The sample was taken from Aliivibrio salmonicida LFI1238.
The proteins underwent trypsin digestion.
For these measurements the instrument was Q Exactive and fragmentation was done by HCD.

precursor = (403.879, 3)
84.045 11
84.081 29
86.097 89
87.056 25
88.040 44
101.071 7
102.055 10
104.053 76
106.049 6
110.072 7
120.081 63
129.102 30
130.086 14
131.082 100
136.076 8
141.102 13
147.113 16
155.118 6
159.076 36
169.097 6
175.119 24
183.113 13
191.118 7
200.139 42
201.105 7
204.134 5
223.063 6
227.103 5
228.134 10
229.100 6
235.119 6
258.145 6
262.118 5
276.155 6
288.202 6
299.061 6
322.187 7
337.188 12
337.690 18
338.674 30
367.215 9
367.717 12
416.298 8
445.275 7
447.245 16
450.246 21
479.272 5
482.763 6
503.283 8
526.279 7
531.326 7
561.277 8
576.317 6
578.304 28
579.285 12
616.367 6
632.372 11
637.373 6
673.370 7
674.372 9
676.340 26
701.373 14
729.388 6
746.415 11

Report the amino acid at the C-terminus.
R, that is, arginine.

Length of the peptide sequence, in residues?
11 amino acid residues.

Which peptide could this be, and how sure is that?
* SASAFNTDKLR (firm)

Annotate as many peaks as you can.
ion	m/z
imm(K-NH3)	84.081
imm(L/I)	86.097
imm(N)	87.056
imm(D)	88.040
imm(F)	120.081
a(2)	131.082
b(2)	159.076
y(1)	175.119
y(3)-NH3²⁺	200.139
FN internal	262.118
y(2)	288.202
y(3)	416.298
y(7)²⁺	447.245
y(8)²⁺	482.763
y(9)²⁺	526.279
y(4)	531.326
y(5)	632.372
y(6)-NH3	729.388
y(6)	746.415

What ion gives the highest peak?
m/z 131.082 is a(2): the first 2 residues (SA), charge 1+, minus CO.

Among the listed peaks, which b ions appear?
b2.

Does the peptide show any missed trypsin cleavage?
The sequence shows 1: after K9.